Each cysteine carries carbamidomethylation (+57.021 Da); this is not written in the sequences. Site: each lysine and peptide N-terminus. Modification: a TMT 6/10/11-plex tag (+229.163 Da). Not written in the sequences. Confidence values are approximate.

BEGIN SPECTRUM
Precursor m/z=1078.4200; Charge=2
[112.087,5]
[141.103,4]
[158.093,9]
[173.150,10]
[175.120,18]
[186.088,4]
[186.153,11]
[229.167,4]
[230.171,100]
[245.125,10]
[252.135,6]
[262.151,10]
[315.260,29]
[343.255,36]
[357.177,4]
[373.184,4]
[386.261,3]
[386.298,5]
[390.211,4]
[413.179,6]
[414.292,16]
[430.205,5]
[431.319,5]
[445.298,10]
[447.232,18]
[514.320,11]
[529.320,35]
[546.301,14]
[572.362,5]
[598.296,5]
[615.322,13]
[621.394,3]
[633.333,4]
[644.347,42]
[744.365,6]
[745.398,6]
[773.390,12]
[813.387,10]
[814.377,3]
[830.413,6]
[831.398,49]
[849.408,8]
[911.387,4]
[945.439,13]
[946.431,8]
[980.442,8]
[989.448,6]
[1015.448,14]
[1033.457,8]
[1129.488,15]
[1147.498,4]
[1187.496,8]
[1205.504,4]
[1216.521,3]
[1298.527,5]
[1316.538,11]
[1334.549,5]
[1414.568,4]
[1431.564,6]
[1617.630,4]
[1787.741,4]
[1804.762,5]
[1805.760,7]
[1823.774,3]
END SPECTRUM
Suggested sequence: LADDEGDS[Phospho]DSES[Phospho]VGQSR (probable, 90%); LADDEGDSDS[Phospho]ES[Phospho]VGQSR (unlikely, 5%)
Neutral mass: 2154.825 Da | Order not fixed by the main ion series: S8-S12
Annotation, assuming the first: immonium R-NH3 112.087, y1-NH3+ 158.093, y1+ 175.120, internal-GQ 186.088, intact tag 230.171, y2-NH3+ 245.125, y2+ 262.151, a1+ 315.260, b1+ 343.255, y3-NH3+ 373.184, a2+ 386.298, y3+ 390.211, b2+ 414.292, y4-NH3+ 430.205, y4+ 447.232, b3+ 529.320, y5+ 546.301, y6-H3PO4+ 615.322, b4+ 644.347, y7-H3PO4+ 744.365, a5+ 745.398, b5+ 773.390, b6+ 830.413, y8-H3PO4+ 831.398, b7+ 945.439, y9-H3PO4+ 946.431, b9-H3PO4+ 1129.488, b10-H3PO4+ 1216.521

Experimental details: The sample was obtained from Mus musculus. The study examines signaling changes underlying beta-cell dysfunction in obese diabetic db/db mice and their recovery toward a normal phenotype when moved from a hyperglycemic to a euglycemic environment. Pancreatic islets from db/db and wild-type mice were profiled by TMT-based quantitative phosphoproteomics and sialylated N-glycopeptide proteomics. Sample details: strain: C57BL/6J; material: pancreatic islets.